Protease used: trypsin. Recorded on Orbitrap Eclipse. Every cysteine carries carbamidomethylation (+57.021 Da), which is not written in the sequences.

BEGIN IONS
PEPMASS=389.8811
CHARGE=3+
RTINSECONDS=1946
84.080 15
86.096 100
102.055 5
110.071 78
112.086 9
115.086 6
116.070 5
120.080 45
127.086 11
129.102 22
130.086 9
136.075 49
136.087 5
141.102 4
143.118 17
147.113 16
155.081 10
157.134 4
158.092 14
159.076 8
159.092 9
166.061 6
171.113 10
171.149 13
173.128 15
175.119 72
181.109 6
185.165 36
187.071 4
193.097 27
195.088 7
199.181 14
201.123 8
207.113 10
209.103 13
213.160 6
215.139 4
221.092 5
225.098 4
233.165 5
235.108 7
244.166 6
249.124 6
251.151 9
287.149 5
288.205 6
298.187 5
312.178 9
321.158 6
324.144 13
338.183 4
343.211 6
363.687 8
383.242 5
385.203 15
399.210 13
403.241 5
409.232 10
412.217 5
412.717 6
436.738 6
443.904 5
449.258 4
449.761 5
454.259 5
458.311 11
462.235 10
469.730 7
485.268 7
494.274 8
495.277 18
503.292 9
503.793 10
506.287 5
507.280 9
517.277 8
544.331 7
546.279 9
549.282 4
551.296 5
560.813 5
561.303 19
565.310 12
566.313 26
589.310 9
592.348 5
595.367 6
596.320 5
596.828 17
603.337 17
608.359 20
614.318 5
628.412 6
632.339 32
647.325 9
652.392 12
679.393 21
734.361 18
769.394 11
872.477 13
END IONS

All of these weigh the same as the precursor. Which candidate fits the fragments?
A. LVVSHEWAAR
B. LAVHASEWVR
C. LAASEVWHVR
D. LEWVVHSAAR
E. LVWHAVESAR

Answer E: LVWHAVESAR. Looking at matched b and y ions, we get 2 for A, 2 for B, 1 for C, 1 for D and 7 for E.

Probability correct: 99%
Peak assignments:
175.119	y_1
462.235	y_4
561.303	y_5
632.339	y_6
769.394	y_7
385.203	y_7++
213.160	b_2
158.092	y_1-NH3
614.318	y_6-H2O
469.730	y_8-NH3++
185.165	a_2
86.096	L/I immonium
102.055	E immonium
110.071	H immonium
112.086	R-NH3 immonium
159.092	W immonium